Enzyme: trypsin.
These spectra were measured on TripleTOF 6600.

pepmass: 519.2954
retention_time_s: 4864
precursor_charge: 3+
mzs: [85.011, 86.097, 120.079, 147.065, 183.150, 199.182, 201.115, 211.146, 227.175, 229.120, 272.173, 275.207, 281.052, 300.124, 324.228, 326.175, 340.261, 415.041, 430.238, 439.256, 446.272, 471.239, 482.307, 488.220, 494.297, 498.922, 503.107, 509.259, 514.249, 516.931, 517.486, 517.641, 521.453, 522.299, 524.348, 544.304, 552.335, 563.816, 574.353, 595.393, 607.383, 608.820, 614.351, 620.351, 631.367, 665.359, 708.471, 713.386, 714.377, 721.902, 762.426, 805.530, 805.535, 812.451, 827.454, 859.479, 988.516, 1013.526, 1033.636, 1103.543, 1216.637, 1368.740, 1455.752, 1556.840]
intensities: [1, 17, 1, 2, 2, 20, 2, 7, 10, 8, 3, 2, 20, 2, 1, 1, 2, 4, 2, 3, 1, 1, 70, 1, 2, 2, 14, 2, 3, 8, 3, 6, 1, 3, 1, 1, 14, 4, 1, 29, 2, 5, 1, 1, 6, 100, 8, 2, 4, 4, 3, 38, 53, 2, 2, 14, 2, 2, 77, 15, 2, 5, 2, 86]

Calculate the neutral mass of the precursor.
1554.864 Da = 3 × (m/z − 1.00728).

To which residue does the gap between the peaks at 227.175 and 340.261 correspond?
They sit 113.086 apart, and that matches leucine or isoleucine (L/I) (residue mass 113.084).

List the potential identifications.
LLLLDEPMGALDKK, confident

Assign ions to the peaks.
imm L/I	86.097
a(2)	199.182
b(2)	227.175
y(2)	275.207
b(3)	340.261
y(8)++	430.238
y(5)	574.353
y(11)++	608.820
y(6)-NH3	614.351
y(6)	631.367
y(12)++	665.359
y(13)-NH3++	713.386
y(13)++	721.902
y(7)	762.426
y(8)	859.479
y(9)	988.516
y(10)	1103.543
y(11)	1216.637

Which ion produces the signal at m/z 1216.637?
The annotation at m/z 1216.637 is y(11), which stands for the last 11 residues (LDEPMGALDKK), charge 1+.

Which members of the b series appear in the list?
b2 and b3.

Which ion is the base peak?
At m/z 665.359 the ion is y(12)++, which denotes the last 12 residues (LLDEPMGALDKK), charge 2+.